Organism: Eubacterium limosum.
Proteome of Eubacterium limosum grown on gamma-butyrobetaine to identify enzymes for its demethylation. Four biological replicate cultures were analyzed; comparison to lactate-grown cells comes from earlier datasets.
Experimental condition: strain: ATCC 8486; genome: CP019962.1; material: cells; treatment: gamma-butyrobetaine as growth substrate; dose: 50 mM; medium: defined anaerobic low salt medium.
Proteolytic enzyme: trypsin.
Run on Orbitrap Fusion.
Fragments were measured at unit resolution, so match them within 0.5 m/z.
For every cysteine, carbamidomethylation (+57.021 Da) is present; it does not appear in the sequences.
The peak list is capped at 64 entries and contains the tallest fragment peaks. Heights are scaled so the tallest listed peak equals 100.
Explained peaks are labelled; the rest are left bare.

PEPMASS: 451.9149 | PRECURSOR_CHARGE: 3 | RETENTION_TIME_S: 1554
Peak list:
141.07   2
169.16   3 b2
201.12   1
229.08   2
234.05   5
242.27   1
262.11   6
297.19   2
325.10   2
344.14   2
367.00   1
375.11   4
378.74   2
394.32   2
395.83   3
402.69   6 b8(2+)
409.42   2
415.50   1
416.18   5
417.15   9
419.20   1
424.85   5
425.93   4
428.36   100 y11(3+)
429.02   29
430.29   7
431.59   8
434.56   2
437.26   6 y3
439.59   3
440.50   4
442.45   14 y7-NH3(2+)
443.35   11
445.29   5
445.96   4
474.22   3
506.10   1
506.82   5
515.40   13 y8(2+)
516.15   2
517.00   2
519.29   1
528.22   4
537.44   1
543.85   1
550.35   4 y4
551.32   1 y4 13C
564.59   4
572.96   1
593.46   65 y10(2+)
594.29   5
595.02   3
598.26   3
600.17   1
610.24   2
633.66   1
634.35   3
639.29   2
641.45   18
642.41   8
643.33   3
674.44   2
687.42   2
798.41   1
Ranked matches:
#1 APGVENVHLVYR (99%)
Monoisotopic mass: 1352.7201 Da; Precursor mass error: +2.1 ppm; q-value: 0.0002